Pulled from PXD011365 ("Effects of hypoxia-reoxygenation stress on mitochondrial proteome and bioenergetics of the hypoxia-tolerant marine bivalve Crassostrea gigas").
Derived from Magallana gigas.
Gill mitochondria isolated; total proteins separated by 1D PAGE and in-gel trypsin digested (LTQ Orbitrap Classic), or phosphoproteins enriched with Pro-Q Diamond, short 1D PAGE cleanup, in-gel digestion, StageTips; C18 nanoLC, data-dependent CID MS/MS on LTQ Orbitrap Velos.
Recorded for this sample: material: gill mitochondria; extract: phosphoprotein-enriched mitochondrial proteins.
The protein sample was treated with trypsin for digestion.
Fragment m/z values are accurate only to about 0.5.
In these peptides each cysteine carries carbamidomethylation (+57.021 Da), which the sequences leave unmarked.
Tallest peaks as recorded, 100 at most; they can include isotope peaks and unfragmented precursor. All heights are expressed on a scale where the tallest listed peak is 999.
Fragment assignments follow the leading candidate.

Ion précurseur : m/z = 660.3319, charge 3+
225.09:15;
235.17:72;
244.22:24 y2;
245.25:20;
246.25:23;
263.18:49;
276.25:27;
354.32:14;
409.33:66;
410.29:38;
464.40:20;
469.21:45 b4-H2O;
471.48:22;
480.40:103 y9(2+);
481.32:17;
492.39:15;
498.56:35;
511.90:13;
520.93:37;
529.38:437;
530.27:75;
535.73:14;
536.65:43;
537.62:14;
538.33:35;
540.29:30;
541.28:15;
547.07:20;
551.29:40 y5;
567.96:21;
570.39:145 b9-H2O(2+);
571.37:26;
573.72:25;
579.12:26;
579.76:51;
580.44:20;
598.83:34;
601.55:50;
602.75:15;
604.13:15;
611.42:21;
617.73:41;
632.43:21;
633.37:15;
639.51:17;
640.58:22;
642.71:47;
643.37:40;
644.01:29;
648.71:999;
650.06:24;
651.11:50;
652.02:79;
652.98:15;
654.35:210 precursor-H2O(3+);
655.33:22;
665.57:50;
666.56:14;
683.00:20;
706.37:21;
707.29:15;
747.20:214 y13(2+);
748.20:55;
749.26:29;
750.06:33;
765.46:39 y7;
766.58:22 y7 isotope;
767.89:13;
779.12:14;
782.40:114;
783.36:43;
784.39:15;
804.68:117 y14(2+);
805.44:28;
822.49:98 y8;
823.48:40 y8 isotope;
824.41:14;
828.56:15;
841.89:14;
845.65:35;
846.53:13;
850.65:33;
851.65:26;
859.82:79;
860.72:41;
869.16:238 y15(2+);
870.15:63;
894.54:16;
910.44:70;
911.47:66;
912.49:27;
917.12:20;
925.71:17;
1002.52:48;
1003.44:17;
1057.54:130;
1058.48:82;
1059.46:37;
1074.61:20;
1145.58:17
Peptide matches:
1) ELEDYKLEHGTISGYPK (prob. 0.99)
Elemental formula: C89H135N21O30
Monoisotopic mass: 1977.9684 Da
Precursor mass error: +2.8 ppm
Share of listed intensity explained: 24%
Neutral mass: 1977.974 Da
Stretches of unproven order: E1-L2, Y5-E8, T11-I12, S13-Y15, P16-K17